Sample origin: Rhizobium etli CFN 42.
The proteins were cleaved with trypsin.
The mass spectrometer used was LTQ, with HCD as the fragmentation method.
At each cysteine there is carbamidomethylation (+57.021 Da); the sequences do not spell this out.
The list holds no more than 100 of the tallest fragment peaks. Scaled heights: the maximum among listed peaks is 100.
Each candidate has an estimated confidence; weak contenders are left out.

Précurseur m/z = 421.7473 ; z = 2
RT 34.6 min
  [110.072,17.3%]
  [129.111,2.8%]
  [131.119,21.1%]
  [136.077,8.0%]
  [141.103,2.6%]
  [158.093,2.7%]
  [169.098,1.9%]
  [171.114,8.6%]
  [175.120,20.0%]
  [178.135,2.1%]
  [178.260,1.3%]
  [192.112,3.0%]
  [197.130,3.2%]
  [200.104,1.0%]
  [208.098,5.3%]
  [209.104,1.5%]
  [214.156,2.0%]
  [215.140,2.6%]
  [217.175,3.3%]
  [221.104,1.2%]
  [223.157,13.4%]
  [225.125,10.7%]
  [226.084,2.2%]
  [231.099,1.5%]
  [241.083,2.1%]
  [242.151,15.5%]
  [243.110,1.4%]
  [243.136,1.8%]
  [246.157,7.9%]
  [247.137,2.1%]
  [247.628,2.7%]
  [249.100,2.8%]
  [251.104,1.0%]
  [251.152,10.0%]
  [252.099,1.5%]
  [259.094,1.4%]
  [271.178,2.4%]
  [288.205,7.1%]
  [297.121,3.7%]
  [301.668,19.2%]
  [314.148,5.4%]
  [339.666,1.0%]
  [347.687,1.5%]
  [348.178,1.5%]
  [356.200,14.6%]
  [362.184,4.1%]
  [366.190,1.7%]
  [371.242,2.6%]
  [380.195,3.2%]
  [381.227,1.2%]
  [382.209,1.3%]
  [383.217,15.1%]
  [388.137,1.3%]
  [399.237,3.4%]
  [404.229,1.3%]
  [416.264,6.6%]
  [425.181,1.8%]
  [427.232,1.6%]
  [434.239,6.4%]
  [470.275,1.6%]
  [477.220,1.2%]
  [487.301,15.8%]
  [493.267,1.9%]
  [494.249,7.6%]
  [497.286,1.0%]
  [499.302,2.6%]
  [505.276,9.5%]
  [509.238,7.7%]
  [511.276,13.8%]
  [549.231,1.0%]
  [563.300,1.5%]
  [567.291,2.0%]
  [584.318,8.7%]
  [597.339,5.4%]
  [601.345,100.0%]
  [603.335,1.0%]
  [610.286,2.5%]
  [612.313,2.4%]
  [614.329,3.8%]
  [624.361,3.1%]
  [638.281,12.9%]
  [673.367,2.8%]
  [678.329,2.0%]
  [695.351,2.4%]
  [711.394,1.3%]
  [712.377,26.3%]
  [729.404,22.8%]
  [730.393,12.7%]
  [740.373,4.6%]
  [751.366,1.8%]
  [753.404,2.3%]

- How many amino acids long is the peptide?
  Residue count: 7.

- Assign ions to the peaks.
  y1-NH3 at 158.093, y1 at 175.120, int. AQ at 200.104, a2 at 214.156, b2-NH3 at 225.125, b2 at 242.151, int. QN at 243.110, y2-NH3 at 271.178, y2 at 288.205, int. QNA at 314.148, y3-NH3 at 399.237, y3 at 416.264, b4 at 427.232, y4-NH3 at 470.275, y4 at 487.301, y5-NH3 at 584.318, y5 at 601.345, y6-NH3 at 712.377, y6 at 729.404

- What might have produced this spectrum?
  LQNAQLR, 99%
Apparently also in the isolation window: HIEEEIQHAR, 3+, precursor 421.22. Ions: y2 at 246.157, b2 at 251.152, b3 at 380.195, y3 at 383.217, b4 at 509.238, y4 at 511.276, y5 at 624.361, b5 at 638.281, b6 at 751.366, y6 at 753.404